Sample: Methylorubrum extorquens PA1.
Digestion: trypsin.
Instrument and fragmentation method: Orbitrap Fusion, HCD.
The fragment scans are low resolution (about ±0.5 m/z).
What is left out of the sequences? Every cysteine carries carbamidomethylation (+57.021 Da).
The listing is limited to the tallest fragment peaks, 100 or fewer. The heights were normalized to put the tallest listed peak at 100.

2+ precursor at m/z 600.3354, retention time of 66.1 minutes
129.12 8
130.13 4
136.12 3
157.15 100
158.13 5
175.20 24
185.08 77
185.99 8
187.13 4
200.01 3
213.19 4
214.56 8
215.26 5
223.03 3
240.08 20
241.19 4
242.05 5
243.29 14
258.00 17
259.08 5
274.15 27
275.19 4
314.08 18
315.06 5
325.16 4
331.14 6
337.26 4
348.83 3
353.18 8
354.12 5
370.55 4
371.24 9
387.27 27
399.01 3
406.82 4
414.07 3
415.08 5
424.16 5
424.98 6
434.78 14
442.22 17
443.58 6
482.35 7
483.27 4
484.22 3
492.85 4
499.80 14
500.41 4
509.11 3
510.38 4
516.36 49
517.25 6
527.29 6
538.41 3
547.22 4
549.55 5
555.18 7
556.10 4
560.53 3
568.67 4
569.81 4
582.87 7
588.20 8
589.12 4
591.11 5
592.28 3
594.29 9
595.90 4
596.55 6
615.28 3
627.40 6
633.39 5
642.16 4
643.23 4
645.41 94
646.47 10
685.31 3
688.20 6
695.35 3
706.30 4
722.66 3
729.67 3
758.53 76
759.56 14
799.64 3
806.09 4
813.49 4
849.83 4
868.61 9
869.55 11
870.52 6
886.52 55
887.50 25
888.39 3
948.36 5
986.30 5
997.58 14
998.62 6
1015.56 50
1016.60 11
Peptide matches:
1. ALEQLEEIVR	99%
Cleavages seen: 8 of 9
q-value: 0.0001
Species: Methylorubrum extorquens
Residues the ladder does not order: A1-L2
Marked peaks:
157.15: a2
175.20: y1
185.08: b2
274.15: y2
314.08: b3
387.27: y3
424.16: b4-18
434.78: y7-18^2
442.22: b4
516.36: y4
517.25: y4 13C
627.40: y5-18
645.41: y5
646.47: y5 13C
758.53: y6
759.56: y6 13C
813.49: b7
869.55: y7-17
870.52: y7-17 13C
886.52: y7
887.50: y7 13C
997.58: y8-18 or a9
1015.56: y8
1016.60: y8 13C